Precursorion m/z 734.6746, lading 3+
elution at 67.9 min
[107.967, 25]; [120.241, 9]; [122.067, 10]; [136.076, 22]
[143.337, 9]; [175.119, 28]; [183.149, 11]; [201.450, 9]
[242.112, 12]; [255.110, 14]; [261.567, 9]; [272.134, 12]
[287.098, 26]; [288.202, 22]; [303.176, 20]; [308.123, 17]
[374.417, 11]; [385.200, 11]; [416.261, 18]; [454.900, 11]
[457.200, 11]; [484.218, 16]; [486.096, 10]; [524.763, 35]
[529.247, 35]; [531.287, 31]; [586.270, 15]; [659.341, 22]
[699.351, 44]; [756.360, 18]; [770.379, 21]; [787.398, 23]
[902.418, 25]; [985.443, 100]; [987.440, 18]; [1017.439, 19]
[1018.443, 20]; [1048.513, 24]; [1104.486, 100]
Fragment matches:
175.119 → y1 +R
303.176 → y2 +Q
416.261 → y3 +I
531.287 → y4 +D
659.341 → y5 +Q
787.398 → y6 +Q
902.418 → y7 +D
1017.439 → y8 +D
1104.486 → y9 +S
272.134 → b2 +DR
529.247 → b4 +WA
586.270 → b5 +G
699.351 → b6 +L
985.443 → b9 +GND
770.379 → y6-NH3
385.200 → y6-H2O^2
255.110 → b2-NH3
484.218 → b9-H2O^2
287.098 → GND internal
1018.443 → y8 M+1
Call: DRWAGLGNDISDDQQDIQR - 99%
Molecular formula: C90H140N30O35 | Calculated monoisotopic mass: 2201.0097 Da | Matched intensity: 67% | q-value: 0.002 | Measured neutral mass: 2201.002 Da | Specificity: one end was not made by the enzyme

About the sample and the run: Species listed for the study: Physcomitrium patens and Arabidopsis thaliana. The digestion used trypsin. Data were collected on Q Exactive.